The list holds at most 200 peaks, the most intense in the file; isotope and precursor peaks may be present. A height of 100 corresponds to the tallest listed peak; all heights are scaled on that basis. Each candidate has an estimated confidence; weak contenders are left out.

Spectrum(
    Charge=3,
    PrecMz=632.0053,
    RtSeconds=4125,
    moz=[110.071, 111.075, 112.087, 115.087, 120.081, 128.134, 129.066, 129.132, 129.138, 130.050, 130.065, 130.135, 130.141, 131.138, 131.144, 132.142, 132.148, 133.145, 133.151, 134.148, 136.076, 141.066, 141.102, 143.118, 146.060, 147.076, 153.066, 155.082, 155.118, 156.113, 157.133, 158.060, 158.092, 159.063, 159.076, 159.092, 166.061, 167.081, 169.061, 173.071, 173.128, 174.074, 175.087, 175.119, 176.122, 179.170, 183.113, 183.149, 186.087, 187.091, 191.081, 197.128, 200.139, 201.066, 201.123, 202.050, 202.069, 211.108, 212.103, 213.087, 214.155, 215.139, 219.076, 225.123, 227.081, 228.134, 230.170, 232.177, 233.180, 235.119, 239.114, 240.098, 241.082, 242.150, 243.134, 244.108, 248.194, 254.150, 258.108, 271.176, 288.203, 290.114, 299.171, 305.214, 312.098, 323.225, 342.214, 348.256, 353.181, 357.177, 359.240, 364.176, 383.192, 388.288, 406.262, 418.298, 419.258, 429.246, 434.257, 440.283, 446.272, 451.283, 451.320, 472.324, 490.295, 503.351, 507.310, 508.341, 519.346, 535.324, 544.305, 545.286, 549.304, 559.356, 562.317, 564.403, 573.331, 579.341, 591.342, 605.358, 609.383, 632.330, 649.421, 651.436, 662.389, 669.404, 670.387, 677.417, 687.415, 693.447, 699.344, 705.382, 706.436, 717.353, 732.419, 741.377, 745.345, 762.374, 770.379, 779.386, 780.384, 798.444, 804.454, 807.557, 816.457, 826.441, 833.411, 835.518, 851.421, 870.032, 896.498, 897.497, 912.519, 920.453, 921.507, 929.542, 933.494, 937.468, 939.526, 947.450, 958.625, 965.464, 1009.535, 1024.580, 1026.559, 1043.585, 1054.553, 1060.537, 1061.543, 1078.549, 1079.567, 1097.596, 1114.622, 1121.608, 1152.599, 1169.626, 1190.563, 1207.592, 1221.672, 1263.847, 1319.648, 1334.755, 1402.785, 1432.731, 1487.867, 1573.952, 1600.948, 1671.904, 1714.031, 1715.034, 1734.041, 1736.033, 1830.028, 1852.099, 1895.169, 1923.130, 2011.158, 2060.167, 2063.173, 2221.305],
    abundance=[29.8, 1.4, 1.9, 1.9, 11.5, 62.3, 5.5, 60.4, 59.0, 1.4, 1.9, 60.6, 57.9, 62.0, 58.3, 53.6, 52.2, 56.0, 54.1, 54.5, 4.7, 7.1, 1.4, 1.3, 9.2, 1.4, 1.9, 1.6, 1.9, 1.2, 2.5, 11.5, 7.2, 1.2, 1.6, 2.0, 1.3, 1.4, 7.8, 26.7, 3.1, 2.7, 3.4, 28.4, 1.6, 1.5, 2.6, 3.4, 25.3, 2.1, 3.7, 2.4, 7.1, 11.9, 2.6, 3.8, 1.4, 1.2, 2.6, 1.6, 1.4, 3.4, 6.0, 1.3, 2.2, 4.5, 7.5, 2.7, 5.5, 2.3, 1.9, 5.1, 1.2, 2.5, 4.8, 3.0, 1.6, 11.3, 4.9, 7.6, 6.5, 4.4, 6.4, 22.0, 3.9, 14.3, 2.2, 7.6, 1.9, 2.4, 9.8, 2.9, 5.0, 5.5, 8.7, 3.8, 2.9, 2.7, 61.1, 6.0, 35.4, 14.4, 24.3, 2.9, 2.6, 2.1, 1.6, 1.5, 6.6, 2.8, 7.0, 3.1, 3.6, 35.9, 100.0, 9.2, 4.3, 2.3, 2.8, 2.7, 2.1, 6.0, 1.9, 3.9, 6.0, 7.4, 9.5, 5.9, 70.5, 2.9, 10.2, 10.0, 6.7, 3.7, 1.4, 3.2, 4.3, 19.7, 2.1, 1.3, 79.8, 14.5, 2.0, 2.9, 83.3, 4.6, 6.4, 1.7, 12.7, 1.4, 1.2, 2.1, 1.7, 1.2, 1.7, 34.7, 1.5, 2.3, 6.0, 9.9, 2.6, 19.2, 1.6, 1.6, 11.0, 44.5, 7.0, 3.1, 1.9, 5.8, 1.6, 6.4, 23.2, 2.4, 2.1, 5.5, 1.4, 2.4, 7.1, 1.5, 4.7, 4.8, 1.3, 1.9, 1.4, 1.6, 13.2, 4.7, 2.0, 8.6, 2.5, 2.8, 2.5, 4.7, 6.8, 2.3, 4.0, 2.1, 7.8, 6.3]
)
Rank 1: (tmtpro)-EQW(diox)ANLEQLSAIR [0.90]
Chemical formula: C76[13C]7H133N21[15N]2O27; Monoisotopic mass: 1892.9917 Da; Mass error: +1.3 ppm; From protein: Spectrin beta chain (Sptbn1, A6JQC5); Protein's organism: Rattus norvegicus; Precursor neutral mass: 1892.994 Da
Annotated peaks: 112.087 imm R-NH3 | 128.134 reporter | 129.132 reporter | 129.138 reporter | 130.135 reporter | 130.141 reporter | 131.138 reporter | 131.144 reporter | 132.142 reporter | 132.148 reporter | 133.145 reporter | 133.151 reporter | 134.148 reporter | 141.066 int. SA-H2O | 158.092 y1-NH3 | 159.076 int. SA | 159.092 imm W | 173.128 int. LS-CO | 175.119 y1 | 176.122 y1+i | 183.113 int. LS-H2O | 186.087 int. AN | 187.091 int. AN+i | 200.139 int. NL-CO | 201.123 int. LS | 214.155 int. QL-CO | 215.139 int. LE-CO | 225.123 int. LE-H2O | 228.134 int. NL | 240.098 int. EQ-H2O | 242.150 int. QL | 243.134 int. LE | 258.108 int. EQ | 271.176 y2-NH3 | 288.203 y2 | 290.114 int. W(diox)A | 299.171 int. ANL | 305.214 tag ion | 342.214 y3-NH3 | 357.177 int. NLE | 359.240 y3 | 406.262 a1 | 429.246 y4-NH3 | 434.257 b1 | 446.272 y4 | 544.305 b2-H2O | 545.286 b2-NH3 | 549.304 y10-NH3^2 | 559.356 y5 | 562.317 b2 | 669.404 y6-H2O | 670.387 y6-NH3 | 687.415 y6 | 762.374 b3-H2O | 780.384 b3 | 798.444 y7-H2O | 816.457 y7 | 833.411 b4-H2O | 851.421 b4 | 912.519 y8-NH3 | 929.542 y8 | 937.468 a5 | 947.450 b5-H2O | 965.464 b5 | 1026.559 y9-NH3 | 1043.585 y9 | 1060.537 b6-H2O | 1061.543 b6-H2O+i | 1078.549 b6 | 1097.596 y10-NH3 | 1114.622 y10 | 1190.563 b7-NH3 | 1207.592 b7

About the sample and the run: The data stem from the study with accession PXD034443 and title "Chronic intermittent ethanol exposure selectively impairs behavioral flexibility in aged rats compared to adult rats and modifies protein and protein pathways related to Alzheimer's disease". Sample from Rattus norvegicus. Sample details: material: hippocampus; time: aged (70 weeks old at start); tmt mix: ethanol gavage and water gavage rats; fraction: 21. The protease here was trypsin. Measured on Q Exactive HF.